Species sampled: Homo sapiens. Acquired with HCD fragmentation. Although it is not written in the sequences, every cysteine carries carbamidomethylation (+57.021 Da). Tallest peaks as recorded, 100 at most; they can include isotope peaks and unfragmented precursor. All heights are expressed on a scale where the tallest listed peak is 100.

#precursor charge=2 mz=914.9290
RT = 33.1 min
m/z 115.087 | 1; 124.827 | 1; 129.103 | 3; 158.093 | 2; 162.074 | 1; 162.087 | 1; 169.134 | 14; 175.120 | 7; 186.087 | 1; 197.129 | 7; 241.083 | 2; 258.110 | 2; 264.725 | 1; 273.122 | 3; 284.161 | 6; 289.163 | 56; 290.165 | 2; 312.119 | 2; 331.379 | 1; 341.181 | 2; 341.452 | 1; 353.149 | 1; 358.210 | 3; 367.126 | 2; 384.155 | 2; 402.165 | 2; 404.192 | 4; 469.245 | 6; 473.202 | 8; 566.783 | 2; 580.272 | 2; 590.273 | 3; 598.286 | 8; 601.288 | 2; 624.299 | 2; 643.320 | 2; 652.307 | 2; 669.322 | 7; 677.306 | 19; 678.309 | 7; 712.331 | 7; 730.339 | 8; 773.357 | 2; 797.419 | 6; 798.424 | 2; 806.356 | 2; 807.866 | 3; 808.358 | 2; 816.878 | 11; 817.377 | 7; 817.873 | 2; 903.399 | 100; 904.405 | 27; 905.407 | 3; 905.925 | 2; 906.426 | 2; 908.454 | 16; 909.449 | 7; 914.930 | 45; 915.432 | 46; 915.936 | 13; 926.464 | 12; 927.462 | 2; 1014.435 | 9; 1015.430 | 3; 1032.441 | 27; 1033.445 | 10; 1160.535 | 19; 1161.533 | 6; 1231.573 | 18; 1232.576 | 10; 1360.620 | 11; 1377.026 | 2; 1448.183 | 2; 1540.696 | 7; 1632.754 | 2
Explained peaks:
175.120,y1
289.163,y3
404.192,y4
590.273,y5
677.306,y6
806.356,y7
903.399,y8
1032.441,y9
1160.535,y10
1231.573,y11
1360.620,y12
773.357,y14²⁺
1632.754,y15
816.878,y15²⁺
197.129,b2
284.161,b3
341.181,b4
469.245,b5
598.286,b6
669.322,b7
797.419,b8
926.464,b9
1540.696,b14
158.093,y1-NH3
1014.435,y9-H2O
807.866,y15-H2O²⁺
808.358,y15-NH3²⁺
580.272,b6-H2O
652.307,b7-NH3
908.454,b9-H2O
169.134,a2
905.925,prec-H2O²⁺
914.930,prec²⁺
186.087,internal GQ
258.110,internal QE
273.122,internal SGQ
402.165,internal SGQE
290.165,y3 isotope
678.309,y6 isotope
798.424,b8 isotope
817.377,y15²⁺ isotope
817.873,y15²⁺ 2nd isotope
904.405,y8 isotope
905.407,y8 2nd isotope
906.426,prec-H2O²⁺ isotope
909.449,b9-H2O isotope
915.432,prec²⁺ isotope
915.936,prec²⁺ 2nd isotope
927.462,b9 isotope
1015.430,y9-H2O isotope
1033.445,y9 isotope
1161.533,y10 isotope
1232.576,y11 isotope
Match: PVSGQEAKEPESWDGGR
Certainty: 99%
Modifications: none
Molecular formula: C77H117N23O29
Theoretical neutral mass: 1827.8388 Da
Explained intensity: 91%
Bond coverage: 14 of 16
Measured neutral mass: 1827.843 Da